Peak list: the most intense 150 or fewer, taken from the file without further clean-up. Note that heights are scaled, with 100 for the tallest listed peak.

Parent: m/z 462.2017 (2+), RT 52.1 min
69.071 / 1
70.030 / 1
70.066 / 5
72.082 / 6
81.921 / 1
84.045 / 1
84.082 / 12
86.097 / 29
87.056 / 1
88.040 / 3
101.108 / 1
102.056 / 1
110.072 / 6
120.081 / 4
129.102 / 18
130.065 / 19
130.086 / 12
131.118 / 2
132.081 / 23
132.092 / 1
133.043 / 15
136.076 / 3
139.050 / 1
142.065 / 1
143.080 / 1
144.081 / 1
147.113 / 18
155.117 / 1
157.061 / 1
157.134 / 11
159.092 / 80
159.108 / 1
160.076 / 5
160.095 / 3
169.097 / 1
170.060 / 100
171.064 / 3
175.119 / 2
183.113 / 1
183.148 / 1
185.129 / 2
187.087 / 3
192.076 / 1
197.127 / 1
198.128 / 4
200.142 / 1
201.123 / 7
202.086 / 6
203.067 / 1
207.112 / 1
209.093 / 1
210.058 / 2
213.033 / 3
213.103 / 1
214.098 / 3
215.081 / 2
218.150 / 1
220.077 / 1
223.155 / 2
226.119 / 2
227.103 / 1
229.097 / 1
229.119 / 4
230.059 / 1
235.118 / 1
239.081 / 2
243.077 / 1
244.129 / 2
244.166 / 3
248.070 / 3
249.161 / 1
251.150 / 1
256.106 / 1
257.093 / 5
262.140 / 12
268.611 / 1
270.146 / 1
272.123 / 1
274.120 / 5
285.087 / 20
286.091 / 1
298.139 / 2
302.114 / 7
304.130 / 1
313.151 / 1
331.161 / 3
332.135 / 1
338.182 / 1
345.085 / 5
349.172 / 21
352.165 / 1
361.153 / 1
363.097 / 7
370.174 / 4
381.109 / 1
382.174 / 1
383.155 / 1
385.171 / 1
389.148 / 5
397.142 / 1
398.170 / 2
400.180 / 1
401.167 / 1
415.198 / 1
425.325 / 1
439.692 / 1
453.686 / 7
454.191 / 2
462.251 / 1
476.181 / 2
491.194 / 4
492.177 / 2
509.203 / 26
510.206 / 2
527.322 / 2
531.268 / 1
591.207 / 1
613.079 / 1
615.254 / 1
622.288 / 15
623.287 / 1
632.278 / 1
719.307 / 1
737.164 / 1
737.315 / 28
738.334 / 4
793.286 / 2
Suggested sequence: WDIC(+57.02)SDK
Est. probability: 99%
Other contenders: none
Modifications: carbamidomethylation on C4
Elemental formula: C39H58N10O14S
Precursor error: +3.7 ppm
Explained intensity: 54%
From protein: Serine carboxypeptidase ctsa-1.1 (ctsa-1.1, P52717)
Residues: 354-360
Taxon: Caenorhabditis elegans
Neutral mass: 922.389 Da
Peak identities:
  84.082 imm K-NH3
  86.097 imm L/I
  88.040 imm D
  101.108 imm K
  129.102 y1-H2O
  130.086 y1-NH3
  133.043 imm C(cam)
  147.113 y1
  159.092 imm W
  160.095 imm W iso1
  201.123 int. DI-CO
  203.067 int. SD
  220.077 int. C(+57.02)S-CO
  229.119 int. DI
  230.059 int. C(+57.02)S-H2O
  244.129 y2-H2O
  248.070 int. C(+57.02)S
  262.140 y2
  274.120 a2
  302.114 b2
  331.161 y3-H2O
  345.085 int. C(+57.02)SD-H2O
  349.172 y3
  361.153 int. IC(+57.02)S
  363.097 int. C(+57.02)SD
  389.148 int. DIC(+57.02)
  415.198 b3
  453.686 precursor-NH3++
  454.191 precursor-NH3++ iso1
  476.181 int. DIC(+57.02)S
  491.194 y4-H2O
  492.177 y4-NH3
  509.203 y4
  510.206 y4 iso1
  622.288 y5
  623.287 y5 iso1
  719.307 y6-H2O
  737.315 y6

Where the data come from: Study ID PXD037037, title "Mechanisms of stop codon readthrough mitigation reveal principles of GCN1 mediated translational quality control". Organisms in this study: Caenorhabditis elegans and Homo sapiens. Worm lysates were used for GFP-Trap or UV-crosslinked biotinylated-probe mRNA pull-down. Bound proteins were digested on-bead with the iST kit (trypsin) and measured label-free on a Q Exactive HF. The peptides come from proteins digested with trypsin. How were the spectra acquired? On Q Exactive HF, using HCD.